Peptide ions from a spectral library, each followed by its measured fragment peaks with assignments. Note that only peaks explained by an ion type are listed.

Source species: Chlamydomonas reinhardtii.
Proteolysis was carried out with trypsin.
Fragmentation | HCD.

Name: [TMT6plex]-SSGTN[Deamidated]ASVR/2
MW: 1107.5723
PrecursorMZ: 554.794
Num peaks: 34
112.087 31 imm R-NH3
157.108 15 y1-H2O
158.092 122 y1-NH3
159.112 53 int(SV-CO)
175.119 400 y1
187.107 25 int(SV)
230.169 258 whole tag
257.160 69 y2-NH3
274.186 21 y2
289.206 52 a1
317.201 89 b1
344.192 51 y3-NH3
361.217 19 y3
404.234 50 b2
414.244 55 y4-H2O
415.228 51 y4-NH3
432.255 999 y4
461.254 54 b3
529.273 17 y5-H2O
530.255 18 y5-NH3
534.306 23 a4
545.787 87 precursor-H2O^2
547.282 89 y5
562.301 123 b4
659.318 25 b5-H2O
677.328 596 b5
705.351 14 y7
748.365 134 b6
792.383 51 y8
807.400 28 a7
817.384 50 b7-H2O
835.397 148 b7
906.474 19 a8
934.464 21 b8
Reliability: 0.99

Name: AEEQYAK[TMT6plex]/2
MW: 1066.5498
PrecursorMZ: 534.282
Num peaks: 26
136.075 225 imm Y
173.091 395 a2
201.086 446 b2
207.112 36 int(YA-CO)
230.169 232 whole tag
235.107 25 int(YA)
240.096 386 int(EQ-H2O)
241.081 119 int(EE-H2O)
258.107 148 int(EQ)
259.091 39 int(EE)
264.133 24 int(QY-CO)
292.128 10 int(QY)
312.117 11 b3-H2O
330.128 77 b3
359.247 28 y1-NH3
369.139 47 int(EEQ-H2O)
376.274 627 y1
387.150 12 int(EEQ)
447.311 999 y2
592.364 11 y3-H2O
610.373 725 y3
720.421 27 y4-H2O
721.405 142 y4-NH3
738.432 112 y4
849.462 28 y5-H2O
867.472 53 y5
Reliability: 0.99

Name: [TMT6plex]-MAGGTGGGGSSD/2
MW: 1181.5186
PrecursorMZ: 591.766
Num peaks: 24
116.034 60 y1-H2O
134.044 372 y1
186.087 80 int(AGG)
203.066 300 y2-H2O
221.076 787 y2
230.170 999 whole tag
333.215 121 a1
361.210 454 b1
432.246 379 b2
489.269 138 b3
546.289 763 b4
619.341 231 a5
629.324 84 b5-H2O
647.336 520 b5
686.348 109 b6-H2O
704.356 568 b6
761.379 596 b7
790.404 94 a8
818.397 532 b8
847.427 93 a9
875.421 628 b9
934.462 223 a10
944.446 145 b10-H2O
962.454 112 b10
Reliability: 0.99